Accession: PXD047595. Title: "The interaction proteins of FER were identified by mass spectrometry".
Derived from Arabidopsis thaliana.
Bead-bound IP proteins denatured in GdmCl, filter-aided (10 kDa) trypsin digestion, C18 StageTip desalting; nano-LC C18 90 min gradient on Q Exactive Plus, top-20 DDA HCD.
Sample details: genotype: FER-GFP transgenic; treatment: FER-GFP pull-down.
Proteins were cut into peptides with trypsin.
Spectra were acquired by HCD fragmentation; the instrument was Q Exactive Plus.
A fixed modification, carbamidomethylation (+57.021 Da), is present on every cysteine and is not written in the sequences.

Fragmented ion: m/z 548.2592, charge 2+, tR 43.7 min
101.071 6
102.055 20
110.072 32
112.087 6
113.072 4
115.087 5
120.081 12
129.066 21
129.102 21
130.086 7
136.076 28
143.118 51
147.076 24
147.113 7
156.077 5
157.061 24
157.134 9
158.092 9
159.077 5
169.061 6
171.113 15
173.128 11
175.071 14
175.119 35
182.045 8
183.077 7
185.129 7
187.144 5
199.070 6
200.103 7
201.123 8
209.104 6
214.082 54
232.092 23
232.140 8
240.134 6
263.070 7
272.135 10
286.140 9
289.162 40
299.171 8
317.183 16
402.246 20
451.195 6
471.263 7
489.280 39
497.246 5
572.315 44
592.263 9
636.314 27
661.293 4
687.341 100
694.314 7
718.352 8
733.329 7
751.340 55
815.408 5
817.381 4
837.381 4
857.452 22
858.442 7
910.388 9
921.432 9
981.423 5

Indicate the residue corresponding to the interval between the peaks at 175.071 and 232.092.
The gap amounts to 57.021; the matching residue is glycine (G) at residue mass 57.021.

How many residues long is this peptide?
It contains 11 residues.

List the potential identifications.
* SSGIDM[Oxidation]SIGGR	99%

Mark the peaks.
ion	m/z
immonium R-NH3	112.09
a2	147.08
b2-H2O	157.06
y1-NH3	158.09
b2	175.07
y1	175.12
b3-H2O	214.08
b3	232.09
y2	232.14
y3-NH3	272.14
GID internal	286.14
y3	289.16
y4	402.25
y5-H2O	471.26
y5	489.28
y6-CH4SO	572.32
y6	636.31
y7-CH4SO	687.34
y7-H2O	733.33
y7	751.34
y9-CH4SO	857.45

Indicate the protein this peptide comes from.
Receptor-like protein kinase FERONIA (FER, Q9SCZ4), residues 860 to 870; it is shared, with other genes numbering 4.

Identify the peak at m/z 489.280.
Ion: y5. m/z: 489.280. Corresponds to the last 5 residues (SIGGR), charge 1+.

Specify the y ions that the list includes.
y1, y2, y3, y4, y5, y6 and y7.

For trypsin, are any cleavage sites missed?
None present.